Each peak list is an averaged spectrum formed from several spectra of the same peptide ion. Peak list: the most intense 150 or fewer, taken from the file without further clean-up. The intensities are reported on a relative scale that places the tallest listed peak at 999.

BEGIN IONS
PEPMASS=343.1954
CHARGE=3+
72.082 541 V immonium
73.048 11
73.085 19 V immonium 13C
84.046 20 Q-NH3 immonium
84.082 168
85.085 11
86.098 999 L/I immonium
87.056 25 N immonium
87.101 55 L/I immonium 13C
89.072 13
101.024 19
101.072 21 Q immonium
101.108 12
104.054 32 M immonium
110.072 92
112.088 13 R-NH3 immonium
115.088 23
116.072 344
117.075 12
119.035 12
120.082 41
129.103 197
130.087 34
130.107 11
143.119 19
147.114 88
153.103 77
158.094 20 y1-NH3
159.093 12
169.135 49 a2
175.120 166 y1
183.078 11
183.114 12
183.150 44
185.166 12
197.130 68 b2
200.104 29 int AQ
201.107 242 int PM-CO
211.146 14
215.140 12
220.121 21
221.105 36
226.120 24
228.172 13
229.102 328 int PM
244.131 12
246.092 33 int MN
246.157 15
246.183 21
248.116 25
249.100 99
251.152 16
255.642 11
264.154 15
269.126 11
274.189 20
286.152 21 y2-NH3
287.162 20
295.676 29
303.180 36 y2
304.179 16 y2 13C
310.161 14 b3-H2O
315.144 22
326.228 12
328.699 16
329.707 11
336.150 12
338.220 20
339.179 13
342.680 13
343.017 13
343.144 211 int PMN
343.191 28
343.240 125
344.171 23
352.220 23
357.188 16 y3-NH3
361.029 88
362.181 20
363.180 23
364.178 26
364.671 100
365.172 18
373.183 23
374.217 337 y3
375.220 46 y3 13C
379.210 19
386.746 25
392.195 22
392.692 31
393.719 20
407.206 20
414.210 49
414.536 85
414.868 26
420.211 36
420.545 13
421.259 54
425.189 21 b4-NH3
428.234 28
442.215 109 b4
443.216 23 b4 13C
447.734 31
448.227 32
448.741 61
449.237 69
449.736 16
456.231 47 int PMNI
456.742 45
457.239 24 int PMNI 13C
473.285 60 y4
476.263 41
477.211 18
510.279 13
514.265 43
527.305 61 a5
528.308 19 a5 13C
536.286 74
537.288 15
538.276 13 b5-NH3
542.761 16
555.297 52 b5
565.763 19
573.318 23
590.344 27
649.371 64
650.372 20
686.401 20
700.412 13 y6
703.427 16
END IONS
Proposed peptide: VPMNIVAQR
Posterior probability: 99%
Alternative assignments: none
Modified residues: none
Theoretical neutral mass: 1026.5644 Da
Intensity explained: 53%
Bonds covered: 7 of 8
Protein: Trigger factor (tig, P0A850)
Species: Escherichia coli

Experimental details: Species of origin: Escherichia coli. Spectra were acquired by HCD fragmentation.